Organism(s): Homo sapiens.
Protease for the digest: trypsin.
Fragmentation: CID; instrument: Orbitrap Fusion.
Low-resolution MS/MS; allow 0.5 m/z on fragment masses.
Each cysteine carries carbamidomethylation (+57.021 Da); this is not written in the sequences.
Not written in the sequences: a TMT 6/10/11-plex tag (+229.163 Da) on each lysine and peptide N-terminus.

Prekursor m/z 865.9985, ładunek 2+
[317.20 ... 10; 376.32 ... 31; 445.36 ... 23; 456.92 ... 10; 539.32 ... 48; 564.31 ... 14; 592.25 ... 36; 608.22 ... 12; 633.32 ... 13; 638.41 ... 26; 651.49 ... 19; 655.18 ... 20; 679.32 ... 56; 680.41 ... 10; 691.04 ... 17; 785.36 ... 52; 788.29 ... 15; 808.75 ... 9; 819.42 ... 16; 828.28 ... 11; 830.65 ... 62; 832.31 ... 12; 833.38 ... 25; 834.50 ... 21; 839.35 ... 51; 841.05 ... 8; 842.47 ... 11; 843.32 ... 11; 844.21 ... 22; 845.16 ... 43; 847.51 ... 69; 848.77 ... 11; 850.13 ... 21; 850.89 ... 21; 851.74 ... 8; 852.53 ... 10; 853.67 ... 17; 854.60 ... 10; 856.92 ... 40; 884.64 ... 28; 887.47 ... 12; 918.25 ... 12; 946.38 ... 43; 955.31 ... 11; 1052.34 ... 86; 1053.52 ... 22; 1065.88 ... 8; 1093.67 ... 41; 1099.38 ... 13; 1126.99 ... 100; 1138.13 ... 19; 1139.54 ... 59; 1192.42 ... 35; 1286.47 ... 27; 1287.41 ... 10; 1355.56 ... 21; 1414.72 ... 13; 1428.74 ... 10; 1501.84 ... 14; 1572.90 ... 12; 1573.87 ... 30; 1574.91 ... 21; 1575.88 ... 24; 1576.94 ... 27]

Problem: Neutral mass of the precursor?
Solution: 1729.982 Da [(m/z − 1.00728) × 2].

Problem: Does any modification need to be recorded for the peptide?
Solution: No modifications to list.

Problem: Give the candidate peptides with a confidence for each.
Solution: SQFSPAVFVYK
Assignment confidence: 0.99
Alternative assignments: none

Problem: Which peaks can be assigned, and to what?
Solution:
| m/z | ion |
|---|---|
| 317.20 | b(1) |
| 376.32 | y(1) |
| 445.36 | b(2) |
| 539.32 | y(2) |
| 564.31 | a(3) |
| 592.25 | b(3) |
| 638.41 | y(3) |
| 679.32 | b(4) |
| 680.41 | b(4) isotope |
| 785.36 | y(4) |
| 819.42 | a(6) |
| 847.51 | b(6) |
| 856.92 | parent-H2O++ |
| 884.64 | y(5) |
| 946.38 | b(7) |
| 955.31 | y(6) |
| 1052.34 | y(7) |
| 1053.52 | y(7) isotope |
| 1093.67 | b(8) |
| 1139.54 | y(8) |
| 1192.42 | b(9) |
| 1286.47 | y(9) |
| 1287.41 | y(9) isotope |
| 1355.56 | b(10) |
| 1414.72 | y(10) |